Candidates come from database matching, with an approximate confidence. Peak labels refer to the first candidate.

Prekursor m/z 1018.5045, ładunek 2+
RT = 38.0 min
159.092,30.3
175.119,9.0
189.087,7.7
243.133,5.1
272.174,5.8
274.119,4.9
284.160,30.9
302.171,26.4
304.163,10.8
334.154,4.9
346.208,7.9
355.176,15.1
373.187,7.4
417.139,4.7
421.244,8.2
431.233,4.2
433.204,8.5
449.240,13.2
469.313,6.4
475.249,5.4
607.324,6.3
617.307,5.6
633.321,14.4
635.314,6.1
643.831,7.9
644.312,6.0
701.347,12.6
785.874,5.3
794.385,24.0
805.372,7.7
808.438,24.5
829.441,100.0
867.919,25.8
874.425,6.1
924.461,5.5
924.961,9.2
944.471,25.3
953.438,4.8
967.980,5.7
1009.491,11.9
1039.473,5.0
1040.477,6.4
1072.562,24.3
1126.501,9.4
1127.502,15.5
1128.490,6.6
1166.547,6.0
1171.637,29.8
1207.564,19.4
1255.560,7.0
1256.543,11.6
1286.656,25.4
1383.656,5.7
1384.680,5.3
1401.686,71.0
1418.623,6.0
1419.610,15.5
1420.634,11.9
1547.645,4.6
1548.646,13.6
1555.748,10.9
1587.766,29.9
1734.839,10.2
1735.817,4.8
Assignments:
y1 +R 175.119
y2 +E 304.163
y3 +E 433.204
y5 +SI 633.321
y7 +PV 829.441
y8 +D 944.471
y9 +K 1072.562
y10 +V 1171.637
y11 +D 1286.656
y11(2+) 643.831
y12 +N(deam) 1401.686
y12(2+) 701.347
y13 +W 1587.766
y13(2+) 794.385
y14 +F 1734.839
y14(2+) 867.919
y15(2+) +I 924.461
y16(2+) +S 967.980
b2 +TS 189.087
b3 +I 302.171
b4 +F 449.240
b5 +W 635.314
b10 1207.564
y13-17(2+) 785.874
b3-18 284.160
b4-18 431.233
b5-18 617.307
a4 421.244
a5 607.324
parent-18(2+) 1009.491
IE internal 243.133
FW internal 334.154
WN(deam)D internal 417.139
Imm-W 159.092
y15(2+)+i 924.961
Possible peptides: {"TSIFWN(deam)DVKDPVSIEER": 0.99}
Modified residues: deamidation on N6 | Elemental formula: C91H138N22O31 | Calculated mass: 2034.9898 Da | Bond coverage: 14 of 16
Probable co-eluting peptide: VSWLEYESSFSNEEAQK, charge 2, m/z 1016.96; its peaks: y3 346.208, b3 373.187, y4 475.249, y7 805.372, y9 1039.473, y10 1126.501, y13 1547.645

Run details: Biological source: Homo sapiens. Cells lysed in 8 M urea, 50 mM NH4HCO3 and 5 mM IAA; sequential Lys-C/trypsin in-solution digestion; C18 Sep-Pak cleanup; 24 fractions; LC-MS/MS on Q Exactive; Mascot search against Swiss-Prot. Conditions of this sample: run type: fraction series; strain: Hep3B; material: cells; health: hepatocellular carcinoma; method: Q Exactive, data-dependent LC-MS/MS; fraction: fraction 3. Fragmentation technique: HCD.